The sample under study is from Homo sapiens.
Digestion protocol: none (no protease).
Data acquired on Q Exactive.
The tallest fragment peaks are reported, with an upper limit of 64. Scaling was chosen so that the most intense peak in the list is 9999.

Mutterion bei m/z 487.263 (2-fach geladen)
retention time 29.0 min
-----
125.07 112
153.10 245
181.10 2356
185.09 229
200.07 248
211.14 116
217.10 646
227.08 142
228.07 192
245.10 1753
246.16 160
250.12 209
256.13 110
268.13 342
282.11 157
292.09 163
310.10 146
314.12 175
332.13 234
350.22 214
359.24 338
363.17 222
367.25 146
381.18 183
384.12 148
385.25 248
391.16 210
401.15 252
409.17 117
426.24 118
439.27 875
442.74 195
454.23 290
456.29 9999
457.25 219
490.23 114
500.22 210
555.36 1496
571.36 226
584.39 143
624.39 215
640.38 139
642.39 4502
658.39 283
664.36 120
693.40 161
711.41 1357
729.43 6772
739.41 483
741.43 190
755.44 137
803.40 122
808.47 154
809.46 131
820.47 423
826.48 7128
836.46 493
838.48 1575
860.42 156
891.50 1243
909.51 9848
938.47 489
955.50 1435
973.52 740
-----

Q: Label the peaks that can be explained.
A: {"y2": 246.16, "y3": 359.24, "y4": 456.29, "y5": 555.36, "y6": 642.39, "y7": 729.43, "y8": 826.48, "b2": 245.10, "b3": 332.13, "b8^2+": 442.74, "y4-17": 439.27, "y6-18": 624.39, "y7-18": 711.41, "y8-18": 808.47, "y8-17": 809.46, "b2-64": 181.10, "b2-18": 227.08, "b3-64": 268.13, "b3-18": 314.12, "b4-18": 401.15, "b5-64": 454.23, "b5-18": 500.22, "b7-64": 664.36, "b8-64": 820.47, "a2": 217.10, "precursor": 973.52, "int. PS": 185.09, "int. PL": 211.14, "int. PLR": 367.25}

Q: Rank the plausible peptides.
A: M(ox)PSSVPLRA (0.99)

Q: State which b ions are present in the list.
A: b2, b3 and b8.

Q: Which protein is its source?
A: Cytoplasmic dynein 2 intermediate chain 2 (DYNC2I2, Q96EX3), residues 374 to 382.

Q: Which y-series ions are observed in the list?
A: y2, y3, y4, y5, y6, y7 and y8.